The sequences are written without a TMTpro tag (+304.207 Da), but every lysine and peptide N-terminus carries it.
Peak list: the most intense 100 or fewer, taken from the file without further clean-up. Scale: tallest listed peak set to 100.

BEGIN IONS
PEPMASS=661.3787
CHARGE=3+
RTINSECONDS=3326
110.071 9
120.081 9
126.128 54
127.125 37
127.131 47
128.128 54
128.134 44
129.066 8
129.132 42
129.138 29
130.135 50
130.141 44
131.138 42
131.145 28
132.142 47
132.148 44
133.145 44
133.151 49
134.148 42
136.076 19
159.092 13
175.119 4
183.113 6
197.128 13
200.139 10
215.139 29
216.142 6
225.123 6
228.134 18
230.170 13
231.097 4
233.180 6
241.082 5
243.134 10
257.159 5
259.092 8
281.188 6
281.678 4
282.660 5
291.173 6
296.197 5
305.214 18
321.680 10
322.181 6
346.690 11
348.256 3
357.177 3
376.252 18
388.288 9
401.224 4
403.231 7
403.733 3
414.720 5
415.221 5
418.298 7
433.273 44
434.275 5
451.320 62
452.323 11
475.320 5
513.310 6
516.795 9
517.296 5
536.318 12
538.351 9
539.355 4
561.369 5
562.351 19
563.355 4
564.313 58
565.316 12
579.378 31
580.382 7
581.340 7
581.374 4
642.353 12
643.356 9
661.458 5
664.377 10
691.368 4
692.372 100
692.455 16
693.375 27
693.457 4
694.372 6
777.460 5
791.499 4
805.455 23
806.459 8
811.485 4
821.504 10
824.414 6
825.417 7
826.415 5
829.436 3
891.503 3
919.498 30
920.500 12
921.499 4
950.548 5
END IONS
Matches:
* AGMQLNLEELQK, firm
Calculated mass: 1981.1163 Da | Precursor mass error: -1.0 ppm | Cleavages seen: 11 of 11 | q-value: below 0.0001 | Observed mass: 1981.114 Da | Order taken from the database: none
Interpreted peaks: 451.32: y1 | 579.38: y2 | 692.46: y3 | 821.50: y4 | 950.55: y5 | 376.25: b1 | 433.27: b2 | 564.31: b3 | 692.37: b4 | 805.46: b5 | 919.50: b6 | 561.37: y2-H2O | 562.35: y2-NH3 | 281.68: y2-NH3++ | 348.26: a1 | 536.32: a3 | 664.38: a4 | 777.46: a5 | 891.50: a6 | 200.14: internal-LN-CO | 215.14: internal-LE-CO | 225.12: internal-LE-H2O | 228.13: internal-LN | 231.10: internal-EE-CO | 241.08: internal-EE-H2O | 243.13: internal-LE | 259.09: internal-EE | 357.18: internal-NLE | 305.21: intact tag | 126.13: tag reporter | 127.13: tag reporter | 127.13: tag reporter | 128.13: tag reporter | 128.13: tag reporter | 129.13: tag reporter | 129.14: tag reporter | 130.14: tag reporter | 130.14: tag reporter | 131.14: tag reporter | 131.15: tag reporter | 132.14: tag reporter | 132.15: tag reporter | 133.15: tag reporter | 133.15: tag reporter | 134.15: tag reporter | 216.14: internal-LE-CO isotope | 434.28: b2 isotope | 452.32: y1 isotope | 563.36: y2-NH3 isotope | 565.32: b3 isotope | 580.38: y2 isotope | 693.38: b4 isotope | 693.46: y3 isotope | 694.37: b4 2nd isotope | 806.46: b5 isotope | 920.50: b6 isotope | 921.50: b6 2nd isotope

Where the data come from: Derived from Homo sapiens. Experimental condition: strain: LNCaP; material: nuclear lysate. Digestion of the proteins employed trypsin. Fragmentation by HCD; spectra measured on Orbitrap Exploris 480.